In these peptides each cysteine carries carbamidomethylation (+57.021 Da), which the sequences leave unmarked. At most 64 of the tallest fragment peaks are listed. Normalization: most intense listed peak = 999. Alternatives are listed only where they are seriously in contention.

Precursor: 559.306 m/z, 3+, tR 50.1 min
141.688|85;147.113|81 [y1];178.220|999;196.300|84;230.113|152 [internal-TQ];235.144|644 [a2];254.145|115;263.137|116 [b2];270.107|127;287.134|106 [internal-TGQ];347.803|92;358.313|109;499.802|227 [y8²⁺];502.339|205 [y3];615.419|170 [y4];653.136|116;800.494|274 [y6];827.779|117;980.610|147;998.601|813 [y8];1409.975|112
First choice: YVGETQPTGQIK(+114.04)IK
Probability correct: 0.90
Alternative assignments: nothing close
Chemical formula: C74H122N20O24; Monoisotopic mass: 1674.8941 Da; Explained intensity: 57%; Bond coverage: 6 of 13; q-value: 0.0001; Source protein: Deoxynucleoside triphosphate triphosphohydrolase SAMHD1 (SAMHD1, Q9Y3Z3); Position in protein: 456-469; Taxon: Homo sapiens; Measured neutral mass: 1674.896 Da; Order not shown by the fragments: Y1-V2, G3-Q6, P7-T8, G9-Q10, K12-I13

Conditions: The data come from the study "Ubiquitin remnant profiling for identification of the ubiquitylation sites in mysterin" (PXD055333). Sample: Homo sapiens. Sample details: strain: HEK293T; material: cells; genotype: mysterin wild type overexpression; extract: K-ε-GG ubiquitin remnant peptide enrichment. Peptides were produced with trypsin as the protease. MS/MS on Orbitrap Fusion Lumos, fragmentation by HCD.